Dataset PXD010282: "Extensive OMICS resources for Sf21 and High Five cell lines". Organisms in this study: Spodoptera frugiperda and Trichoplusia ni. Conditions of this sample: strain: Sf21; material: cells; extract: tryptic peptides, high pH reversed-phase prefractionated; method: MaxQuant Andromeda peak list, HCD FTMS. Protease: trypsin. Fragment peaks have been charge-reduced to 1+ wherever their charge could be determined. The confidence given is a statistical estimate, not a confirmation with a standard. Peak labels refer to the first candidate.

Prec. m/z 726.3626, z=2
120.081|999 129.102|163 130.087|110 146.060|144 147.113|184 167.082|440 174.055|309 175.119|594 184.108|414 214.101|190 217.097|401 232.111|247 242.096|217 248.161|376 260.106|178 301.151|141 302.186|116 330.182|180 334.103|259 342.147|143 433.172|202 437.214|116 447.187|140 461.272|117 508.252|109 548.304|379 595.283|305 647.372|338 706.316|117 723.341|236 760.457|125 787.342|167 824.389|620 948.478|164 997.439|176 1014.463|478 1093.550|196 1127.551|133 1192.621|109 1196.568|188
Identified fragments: 147.113 (y1 +K), 248.161 (y2 +T), 461.272 (y4 +NV), 548.304 (y5 +S), 647.372 (y6 +V), 760.457 (y7 +I), 1093.550 (y9 +DW(diox)), 1192.621 (y10 +V), 260.106 (b2 +QM), 129.102 (y1-H2O), 130.087 (y1-NH3), 242.096 (b2-H2O), 342.147 (b3-NH3), 787.342 (b6-H2O), 232.111 (a2), 301.151 (int(VSN)), 433.172 (int(VDW(diox))), 447.187 (int(DW(diox)I))
Likeliest peptide: QMVDW(diox)IVSNVTK
Posterior probability: 0.90
Other contenders: nothing close
Elemental formula: C63H102N16O21S
Monoisotopic mass: 1450.7126 Da
Explained intensity: 35%
Neutral mass: 1450.711 Da
Order not shown by the fragments: Q1-M2, D4-W5, N9-V10